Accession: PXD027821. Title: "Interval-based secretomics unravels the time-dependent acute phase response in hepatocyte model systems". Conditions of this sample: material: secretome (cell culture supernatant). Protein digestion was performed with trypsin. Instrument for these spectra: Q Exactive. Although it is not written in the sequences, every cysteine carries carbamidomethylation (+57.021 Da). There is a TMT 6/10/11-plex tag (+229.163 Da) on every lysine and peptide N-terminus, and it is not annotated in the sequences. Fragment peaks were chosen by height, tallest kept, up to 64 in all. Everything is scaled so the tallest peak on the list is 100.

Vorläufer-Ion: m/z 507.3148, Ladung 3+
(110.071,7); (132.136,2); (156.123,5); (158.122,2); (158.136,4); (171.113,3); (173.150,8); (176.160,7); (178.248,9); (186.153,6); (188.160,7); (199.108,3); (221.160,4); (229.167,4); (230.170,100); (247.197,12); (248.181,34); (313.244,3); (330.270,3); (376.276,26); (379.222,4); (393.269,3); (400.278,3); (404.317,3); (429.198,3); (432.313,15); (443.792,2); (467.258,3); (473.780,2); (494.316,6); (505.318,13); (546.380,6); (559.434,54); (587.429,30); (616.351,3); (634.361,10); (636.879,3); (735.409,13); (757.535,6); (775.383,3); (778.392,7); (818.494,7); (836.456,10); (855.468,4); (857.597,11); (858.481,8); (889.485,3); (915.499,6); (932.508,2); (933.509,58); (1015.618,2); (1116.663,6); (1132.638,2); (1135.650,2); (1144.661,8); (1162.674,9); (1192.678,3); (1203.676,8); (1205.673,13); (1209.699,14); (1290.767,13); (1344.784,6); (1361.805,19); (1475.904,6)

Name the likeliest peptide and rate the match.
1. KPTTEEK (0.99)

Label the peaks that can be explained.
230.17 is intact tag | 376.28 is y(1)+ | 393.27 is b(3)++ | 429.20 is int(PTTE) | 443.79 is b(4)++ | 467.26 is y(6)++ | 505.32 is y(2)+ | 559.43 is a(1)+ | 587.43 is b(1)+ | 616.35 is y(3)-H2O+ | 634.36 is y(3)+ | 735.41 is y(4)+ | 757.54 is a(3)+ | 836.46 is y(5)+ | 915.50 is y(6)-H2O+ | 933.51 is y(6)+ | 1015.62 is b(5)+ | 1116.66 is a(6)+ | 1144.66 is b(6)+

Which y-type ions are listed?
y1, y2, y3, y4, y5 and y6.